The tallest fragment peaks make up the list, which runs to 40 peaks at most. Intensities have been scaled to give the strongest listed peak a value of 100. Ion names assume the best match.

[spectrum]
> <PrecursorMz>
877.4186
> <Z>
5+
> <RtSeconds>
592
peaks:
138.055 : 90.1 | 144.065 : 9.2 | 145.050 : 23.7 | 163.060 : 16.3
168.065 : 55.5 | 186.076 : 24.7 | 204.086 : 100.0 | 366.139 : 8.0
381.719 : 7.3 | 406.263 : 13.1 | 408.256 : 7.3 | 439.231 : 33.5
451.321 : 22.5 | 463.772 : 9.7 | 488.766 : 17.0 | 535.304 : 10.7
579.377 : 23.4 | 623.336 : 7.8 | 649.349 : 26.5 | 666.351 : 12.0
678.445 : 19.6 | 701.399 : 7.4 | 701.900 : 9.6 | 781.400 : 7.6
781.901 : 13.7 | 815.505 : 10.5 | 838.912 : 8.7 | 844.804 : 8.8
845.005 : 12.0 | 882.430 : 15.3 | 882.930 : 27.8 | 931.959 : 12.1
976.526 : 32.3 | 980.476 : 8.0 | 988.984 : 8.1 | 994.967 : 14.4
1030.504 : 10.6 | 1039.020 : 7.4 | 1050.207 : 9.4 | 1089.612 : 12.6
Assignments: no assignments
Proposed peptide: unknown
Precursor neutral mass: 4382.057 Da

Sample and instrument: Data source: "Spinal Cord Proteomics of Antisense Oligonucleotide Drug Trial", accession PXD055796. Taxon: Homo sapiens. Conditions of this sample: run type: fraction series; material: spinal cord tissue; extract: high-pH reversed-phase peptide fraction; fraction: 62. The proteins underwent trypsin digestion. Recorded with HCD fragmentation (instrument: Orbitrap Astral).